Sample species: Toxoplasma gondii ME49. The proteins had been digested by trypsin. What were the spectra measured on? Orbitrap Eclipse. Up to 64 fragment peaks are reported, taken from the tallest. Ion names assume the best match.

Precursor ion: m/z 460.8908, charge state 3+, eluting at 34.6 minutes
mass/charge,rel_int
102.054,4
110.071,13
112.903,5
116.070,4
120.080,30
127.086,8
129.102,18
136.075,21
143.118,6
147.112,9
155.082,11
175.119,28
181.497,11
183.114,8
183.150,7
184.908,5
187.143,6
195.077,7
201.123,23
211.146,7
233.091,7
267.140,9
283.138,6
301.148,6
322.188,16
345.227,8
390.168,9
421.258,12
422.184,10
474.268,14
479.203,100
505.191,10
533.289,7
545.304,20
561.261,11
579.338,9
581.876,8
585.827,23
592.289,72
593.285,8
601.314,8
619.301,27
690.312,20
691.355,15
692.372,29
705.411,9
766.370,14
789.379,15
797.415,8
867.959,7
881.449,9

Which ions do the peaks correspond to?
175.119	y1
422.184	y3
479.203	y4
592.289	y5
691.355	y6
301.148	b3
561.261	b5
690.312	b6
789.379	b7
283.138	b3-H2O
390.168	int. PYE
505.191	int. DPYE
102.054	imm E
136.075	imm Y

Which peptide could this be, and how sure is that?
GKDPYEVLGC(cam)SR 99%